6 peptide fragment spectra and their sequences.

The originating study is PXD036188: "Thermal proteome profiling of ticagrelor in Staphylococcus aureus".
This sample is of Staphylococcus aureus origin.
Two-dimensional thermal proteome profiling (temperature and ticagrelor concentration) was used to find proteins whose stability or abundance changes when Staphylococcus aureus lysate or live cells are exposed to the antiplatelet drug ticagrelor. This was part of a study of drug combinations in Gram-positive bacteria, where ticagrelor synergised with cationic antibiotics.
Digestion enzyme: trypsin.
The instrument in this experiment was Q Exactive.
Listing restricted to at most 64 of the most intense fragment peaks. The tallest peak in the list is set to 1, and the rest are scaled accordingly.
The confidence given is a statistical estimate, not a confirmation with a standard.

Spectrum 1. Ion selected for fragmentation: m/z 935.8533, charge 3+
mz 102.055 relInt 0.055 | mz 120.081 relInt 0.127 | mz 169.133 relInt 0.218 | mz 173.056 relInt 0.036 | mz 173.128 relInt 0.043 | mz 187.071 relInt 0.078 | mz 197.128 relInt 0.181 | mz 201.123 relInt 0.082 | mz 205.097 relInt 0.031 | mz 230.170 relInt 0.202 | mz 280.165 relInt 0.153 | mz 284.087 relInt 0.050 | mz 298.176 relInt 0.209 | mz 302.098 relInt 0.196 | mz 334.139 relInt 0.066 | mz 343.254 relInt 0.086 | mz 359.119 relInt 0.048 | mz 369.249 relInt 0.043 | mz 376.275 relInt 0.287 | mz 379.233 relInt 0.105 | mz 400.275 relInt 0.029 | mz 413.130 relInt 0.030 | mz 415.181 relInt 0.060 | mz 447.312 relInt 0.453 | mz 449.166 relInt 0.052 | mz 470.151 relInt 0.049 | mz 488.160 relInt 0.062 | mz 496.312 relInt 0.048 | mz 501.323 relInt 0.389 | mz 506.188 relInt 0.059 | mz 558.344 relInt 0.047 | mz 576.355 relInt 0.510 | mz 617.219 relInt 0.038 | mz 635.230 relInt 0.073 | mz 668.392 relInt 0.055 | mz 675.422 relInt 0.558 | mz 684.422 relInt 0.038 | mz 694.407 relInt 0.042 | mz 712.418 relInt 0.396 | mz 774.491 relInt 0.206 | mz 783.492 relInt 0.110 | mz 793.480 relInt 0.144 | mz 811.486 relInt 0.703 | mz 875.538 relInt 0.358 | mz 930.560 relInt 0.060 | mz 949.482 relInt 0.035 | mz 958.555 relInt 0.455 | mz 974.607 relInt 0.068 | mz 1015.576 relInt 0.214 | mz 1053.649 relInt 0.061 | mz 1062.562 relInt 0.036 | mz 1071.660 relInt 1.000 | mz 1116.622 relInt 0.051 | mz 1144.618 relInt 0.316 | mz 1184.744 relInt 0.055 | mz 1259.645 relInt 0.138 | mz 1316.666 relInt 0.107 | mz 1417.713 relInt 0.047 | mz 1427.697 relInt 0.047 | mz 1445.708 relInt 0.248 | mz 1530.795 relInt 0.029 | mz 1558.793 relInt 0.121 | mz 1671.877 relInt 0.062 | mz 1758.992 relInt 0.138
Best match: (tmt)-IGM(ox)TQVFGENGELIPVTVVEAK(tmt) (prob. 98%)
Formula: C120[13C]8H211N27[15N]2O38S | Bonds covered: 12 of 21
Fragment ions: 376.275 y1; 447.312 y2; 576.355 y3; 675.422 y4; 774.491 y5; 875.538 y6; 974.607 y7; 1071.660 y8; 1184.744 y9; 1015.576 y17++; 343.254 b1; 400.275 b2; 558.344 y3-H2O; 280.165 y3-NH3++; 379.233 y5-NH3++; 1053.649 y8-H2O; 712.418 b5-CH4SO; 811.486 b6-CH4SO; 958.555 b7-CH4SO; 1144.618 b9-CH4SO; 169.133 internal PV-CO; 173.128 internal VT-CO; 187.071 internal GE; 197.128 internal PV; 201.123 internal VT; 205.097 internal FG; 298.176 internal PVT; 334.139 internal FGE; 496.312 internal PVTVV; 102.055 imm(E); 120.081 imm(F); 230.170 cleaved tag

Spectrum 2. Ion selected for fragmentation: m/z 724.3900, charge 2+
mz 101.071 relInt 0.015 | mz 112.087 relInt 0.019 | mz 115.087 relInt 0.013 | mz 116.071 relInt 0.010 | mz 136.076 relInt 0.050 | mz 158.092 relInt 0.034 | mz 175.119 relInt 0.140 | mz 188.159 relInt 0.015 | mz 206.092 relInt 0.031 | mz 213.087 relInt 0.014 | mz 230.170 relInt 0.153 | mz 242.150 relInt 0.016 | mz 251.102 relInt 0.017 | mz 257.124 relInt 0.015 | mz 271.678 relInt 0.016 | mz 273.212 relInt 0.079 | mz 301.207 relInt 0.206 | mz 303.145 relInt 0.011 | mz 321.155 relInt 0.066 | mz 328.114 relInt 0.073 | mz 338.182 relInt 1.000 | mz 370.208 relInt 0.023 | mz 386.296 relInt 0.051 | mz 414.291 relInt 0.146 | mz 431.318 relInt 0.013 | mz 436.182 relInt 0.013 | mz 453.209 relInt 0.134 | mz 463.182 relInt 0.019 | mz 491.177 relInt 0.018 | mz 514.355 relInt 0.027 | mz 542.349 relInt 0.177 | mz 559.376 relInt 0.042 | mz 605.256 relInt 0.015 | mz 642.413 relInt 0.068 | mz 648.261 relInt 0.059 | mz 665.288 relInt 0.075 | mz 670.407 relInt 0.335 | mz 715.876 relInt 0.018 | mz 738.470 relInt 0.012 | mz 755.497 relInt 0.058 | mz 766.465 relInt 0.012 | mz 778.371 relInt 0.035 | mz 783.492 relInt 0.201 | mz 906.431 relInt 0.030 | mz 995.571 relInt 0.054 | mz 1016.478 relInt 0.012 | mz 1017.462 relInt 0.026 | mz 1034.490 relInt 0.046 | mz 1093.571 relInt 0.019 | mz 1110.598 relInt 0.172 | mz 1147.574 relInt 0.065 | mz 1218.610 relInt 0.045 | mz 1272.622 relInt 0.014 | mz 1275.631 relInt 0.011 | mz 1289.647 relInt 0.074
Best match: (tmt)-AIQQLPDDYR (prob. 99%)
Formula: C61[13C]4H103N16[15N]O20 | Bonds covered: 8 of 9
Fragment ions: 175.119 y1; 338.182 y2; 453.209 y3; 665.288 y5; 778.371 y6; 906.431 y7; 1034.490 y8; 1147.574 y9; 301.207 b1; 414.291 b2; 542.349 b3; 670.407 b4; 783.492 b5; 995.571 b7; 1110.598 b8; 158.092 y1-NH3; 321.155 y2-NH3; 436.182 y3-NH3; 648.261 y5-NH3; 1016.478 y8-H2O; 1017.462 y8-NH3; 766.465 b5-NH3; 1093.571 b8-NH3; 273.212 a1; 386.296 a2; 514.355 a3; 642.413 a4; 755.497 a5; 715.876 p-NH3++; 213.087 internal PD; 242.150 internal IQ; 257.124 internal QQ; 328.114 internal PDD; 370.208 internal IQQ; 491.177 internal PDDY; 101.071 imm(Q); 112.087 imm(R-NH3); 136.076 imm(Y); 230.170 cleaved tag

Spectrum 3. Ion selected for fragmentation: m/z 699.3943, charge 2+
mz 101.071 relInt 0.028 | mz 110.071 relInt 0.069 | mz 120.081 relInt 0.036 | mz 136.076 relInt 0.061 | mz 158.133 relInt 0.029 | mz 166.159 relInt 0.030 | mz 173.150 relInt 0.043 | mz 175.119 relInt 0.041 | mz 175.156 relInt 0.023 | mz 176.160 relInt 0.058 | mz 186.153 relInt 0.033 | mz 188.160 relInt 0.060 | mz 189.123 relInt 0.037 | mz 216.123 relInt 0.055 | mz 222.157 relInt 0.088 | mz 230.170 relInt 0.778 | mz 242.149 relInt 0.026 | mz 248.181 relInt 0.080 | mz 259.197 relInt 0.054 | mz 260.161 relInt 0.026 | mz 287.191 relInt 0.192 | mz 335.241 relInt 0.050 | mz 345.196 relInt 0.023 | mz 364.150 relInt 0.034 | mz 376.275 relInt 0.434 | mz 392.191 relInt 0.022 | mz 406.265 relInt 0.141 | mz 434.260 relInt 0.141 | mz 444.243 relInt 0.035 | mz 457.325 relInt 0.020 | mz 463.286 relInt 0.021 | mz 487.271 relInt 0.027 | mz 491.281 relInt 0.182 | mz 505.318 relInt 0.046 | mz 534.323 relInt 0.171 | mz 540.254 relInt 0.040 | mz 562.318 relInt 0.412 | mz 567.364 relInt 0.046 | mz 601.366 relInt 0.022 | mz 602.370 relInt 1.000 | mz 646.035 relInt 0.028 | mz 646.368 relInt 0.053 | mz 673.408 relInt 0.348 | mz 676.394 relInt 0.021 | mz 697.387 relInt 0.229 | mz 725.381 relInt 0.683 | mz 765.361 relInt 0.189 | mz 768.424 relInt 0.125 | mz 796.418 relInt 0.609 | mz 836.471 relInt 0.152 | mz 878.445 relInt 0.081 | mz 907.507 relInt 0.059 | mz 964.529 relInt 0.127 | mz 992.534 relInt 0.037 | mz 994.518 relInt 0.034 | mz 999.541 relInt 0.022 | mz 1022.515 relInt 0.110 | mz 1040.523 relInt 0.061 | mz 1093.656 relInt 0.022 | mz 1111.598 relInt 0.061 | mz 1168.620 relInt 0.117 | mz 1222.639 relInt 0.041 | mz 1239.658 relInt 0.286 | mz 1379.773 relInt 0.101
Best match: (tmt)-GFGAYAPEK(tmt) (prob. 99%)
Formula: C60[13C]8H102N12[15N]2O17 | Bonds covered: 8 of 8
Fragment ions: 376.275 y1; 505.318 y2; 602.370 y3; 673.408 y4; 836.471 y5; 907.507 y6; 964.529 y7; 1111.598 y8; 287.191 b1; 434.260 b2; 491.281 b3; 562.318 b4; 725.381 b5; 796.418 b6; 1022.515 b8; 259.197 a1; 406.265 a2; 463.286 a3; 534.323 a4; 697.387 a5; 768.424 a6; 994.518 a8; 120.081 imm(F); 136.076 imm(Y); 230.170 cleaved tag

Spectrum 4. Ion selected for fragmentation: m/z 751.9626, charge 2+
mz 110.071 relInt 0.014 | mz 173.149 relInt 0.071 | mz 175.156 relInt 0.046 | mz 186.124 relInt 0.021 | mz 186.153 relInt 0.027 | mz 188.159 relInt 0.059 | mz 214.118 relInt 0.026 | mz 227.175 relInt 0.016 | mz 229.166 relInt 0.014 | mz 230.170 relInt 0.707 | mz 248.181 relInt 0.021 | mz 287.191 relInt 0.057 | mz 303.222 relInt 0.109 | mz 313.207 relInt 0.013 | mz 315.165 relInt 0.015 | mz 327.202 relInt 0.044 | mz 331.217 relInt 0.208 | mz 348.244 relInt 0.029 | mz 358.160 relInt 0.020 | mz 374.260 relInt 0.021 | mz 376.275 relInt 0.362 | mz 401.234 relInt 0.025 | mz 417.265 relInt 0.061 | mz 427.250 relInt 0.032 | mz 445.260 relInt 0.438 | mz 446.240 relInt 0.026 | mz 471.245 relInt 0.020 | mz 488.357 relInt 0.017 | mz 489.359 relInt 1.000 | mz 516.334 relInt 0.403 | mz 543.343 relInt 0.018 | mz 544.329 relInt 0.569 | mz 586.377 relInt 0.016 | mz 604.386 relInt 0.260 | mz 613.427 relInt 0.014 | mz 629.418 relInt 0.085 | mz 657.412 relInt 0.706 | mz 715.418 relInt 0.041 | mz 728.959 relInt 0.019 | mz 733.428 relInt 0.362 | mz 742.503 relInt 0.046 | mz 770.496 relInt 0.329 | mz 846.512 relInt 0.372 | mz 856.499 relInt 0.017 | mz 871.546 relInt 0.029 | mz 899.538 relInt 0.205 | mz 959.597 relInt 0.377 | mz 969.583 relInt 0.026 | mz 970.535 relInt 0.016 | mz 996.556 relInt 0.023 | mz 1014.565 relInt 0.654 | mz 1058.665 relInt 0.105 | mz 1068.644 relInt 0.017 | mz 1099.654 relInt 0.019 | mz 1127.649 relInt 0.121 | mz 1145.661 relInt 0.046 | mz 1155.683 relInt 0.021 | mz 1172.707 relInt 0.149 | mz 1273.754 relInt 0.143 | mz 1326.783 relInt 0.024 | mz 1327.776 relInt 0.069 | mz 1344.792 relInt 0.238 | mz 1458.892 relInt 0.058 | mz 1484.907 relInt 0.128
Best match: (tmt)-TNVLIEDLK(tmt) (prob. 99%)
Formula: C62[13C]8H121N13[15N]2O20 | Bonds covered: 8 of 8
Fragment ions: 376.275 y1; 489.359 y2; 604.386 y3; 733.428 y4; 846.512 y5; 959.597 y6; 1058.665 y7; 1172.707 y8; 331.217 b1; 445.260 b2; 544.329 b3; 657.412 b4; 770.496 b5; 899.538 b6; 1014.565 b7; 1127.649 b8; 586.377 y3-H2O; 715.418 y4-H2O; 1155.683 y8-NH3; 427.250 b2-H2O; 996.556 b7-H2O; 303.222 a1; 417.265 a2; 516.334 a3; 629.418 a4; 742.503 a5; 871.546 a6; 1099.654 a8; 186.124 internal NV-CO; 214.118 internal NV; 227.175 internal LI; 327.202 internal NVL; 358.160 internal IED; 471.245 internal LIED; 230.170 cleaved tag

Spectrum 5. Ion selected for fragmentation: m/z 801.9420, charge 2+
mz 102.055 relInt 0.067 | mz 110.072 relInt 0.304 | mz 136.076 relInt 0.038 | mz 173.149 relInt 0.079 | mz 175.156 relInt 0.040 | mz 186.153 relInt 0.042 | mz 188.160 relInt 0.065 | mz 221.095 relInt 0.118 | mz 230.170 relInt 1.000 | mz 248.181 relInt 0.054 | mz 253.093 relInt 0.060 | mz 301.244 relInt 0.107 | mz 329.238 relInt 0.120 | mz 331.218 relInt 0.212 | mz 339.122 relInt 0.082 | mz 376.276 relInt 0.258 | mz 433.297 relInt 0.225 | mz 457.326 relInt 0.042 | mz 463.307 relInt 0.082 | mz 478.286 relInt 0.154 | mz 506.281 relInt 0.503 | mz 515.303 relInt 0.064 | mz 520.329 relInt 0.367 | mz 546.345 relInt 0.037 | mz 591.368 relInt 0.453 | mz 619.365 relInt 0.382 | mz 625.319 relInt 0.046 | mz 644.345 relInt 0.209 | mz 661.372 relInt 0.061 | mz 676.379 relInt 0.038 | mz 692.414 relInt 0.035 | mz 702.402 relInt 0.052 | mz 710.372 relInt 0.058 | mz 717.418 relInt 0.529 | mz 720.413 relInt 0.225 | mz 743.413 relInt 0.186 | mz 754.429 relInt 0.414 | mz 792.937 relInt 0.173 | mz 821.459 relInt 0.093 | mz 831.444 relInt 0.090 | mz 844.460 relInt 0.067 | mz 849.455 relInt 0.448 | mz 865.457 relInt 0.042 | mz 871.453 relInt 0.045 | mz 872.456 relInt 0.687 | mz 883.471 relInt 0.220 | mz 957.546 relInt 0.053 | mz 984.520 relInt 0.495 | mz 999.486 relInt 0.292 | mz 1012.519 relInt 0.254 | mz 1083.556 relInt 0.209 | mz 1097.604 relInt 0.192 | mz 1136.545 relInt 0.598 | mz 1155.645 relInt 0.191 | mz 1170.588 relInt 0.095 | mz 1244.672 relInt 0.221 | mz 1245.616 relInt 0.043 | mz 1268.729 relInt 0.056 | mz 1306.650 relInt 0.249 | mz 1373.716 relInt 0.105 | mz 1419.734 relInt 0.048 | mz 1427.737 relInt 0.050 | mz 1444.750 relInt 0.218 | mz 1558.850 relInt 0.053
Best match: (tmt)-EFLTEYASGK(tmt) (prob. 99%)
Formula: C68[13C]8H117N13[15N]2O22 | Bonds covered: 9 of 9
Fragment ions: 376.276 y1; 433.297 y2; 520.329 y3; 591.368 y4; 754.429 y5; 883.471 y6; 984.520 y7; 1097.604 y8; 1244.672 y9; 506.281 b2; 619.365 b3; 720.413 b4; 849.455 b5; 1012.519 b6; 1083.556 b7; 1170.588 b8; 865.457 y6-H2O; 702.402 b4-H2O; 831.444 b5-H2O; 331.218 a1; 478.286 a2; 692.414 a4; 821.459 a5; 792.937 p-H2O++; 102.055 imm(E); 136.076 imm(Y); 230.170 cleaved tag

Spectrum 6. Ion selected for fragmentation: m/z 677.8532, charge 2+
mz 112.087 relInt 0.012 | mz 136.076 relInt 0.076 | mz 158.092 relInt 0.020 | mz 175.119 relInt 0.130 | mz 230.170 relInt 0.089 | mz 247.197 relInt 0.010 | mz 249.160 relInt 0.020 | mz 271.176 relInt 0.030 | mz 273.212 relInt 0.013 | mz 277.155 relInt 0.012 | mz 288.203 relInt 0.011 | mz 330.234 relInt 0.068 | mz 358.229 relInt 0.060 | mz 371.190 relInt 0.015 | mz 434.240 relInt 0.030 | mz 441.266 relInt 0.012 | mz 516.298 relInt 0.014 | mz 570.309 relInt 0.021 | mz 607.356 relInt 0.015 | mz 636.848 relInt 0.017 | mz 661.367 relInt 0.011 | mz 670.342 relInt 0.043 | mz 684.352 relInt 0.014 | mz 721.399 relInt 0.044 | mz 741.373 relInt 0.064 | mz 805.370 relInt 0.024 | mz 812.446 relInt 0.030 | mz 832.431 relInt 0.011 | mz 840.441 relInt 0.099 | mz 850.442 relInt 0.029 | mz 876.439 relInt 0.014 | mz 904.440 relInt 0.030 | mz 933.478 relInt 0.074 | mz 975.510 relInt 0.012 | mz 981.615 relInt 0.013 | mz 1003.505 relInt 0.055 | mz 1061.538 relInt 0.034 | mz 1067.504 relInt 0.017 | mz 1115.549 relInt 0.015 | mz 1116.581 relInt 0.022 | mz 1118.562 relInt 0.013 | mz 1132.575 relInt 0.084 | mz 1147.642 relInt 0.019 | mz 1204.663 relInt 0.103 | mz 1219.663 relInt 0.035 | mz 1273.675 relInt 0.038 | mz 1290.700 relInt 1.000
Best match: (tmt)-QM(ox)ENGVYLR (prob. 99%)
Formula: C55[13C]4H96N15[15N]O18S | Bonds covered: 8 of 8
Fragment ions: 175.119 y1; 288.203 y2; 607.356 y5; 721.399 y6; 850.442 y7; 358.229 b1; 805.370 b5; 904.440 b6; 1067.504 b7; 158.092 y1-NH3; 271.176 y2-NH3; 434.240 y3-NH3; 832.431 y7-H2O; 933.478 y8-CH4SO; 441.266 b2-CH4SO; 570.309 b3-CH4SO; 684.352 b4-CH4SO; 741.373 b5-CH4SO; 840.441 b6-CH4SO; 1003.505 b7-CH4SO; 330.234 a1; 876.439 a6; 112.087 imm(R-NH3); 136.076 imm(Y); 230.170 cleaved tag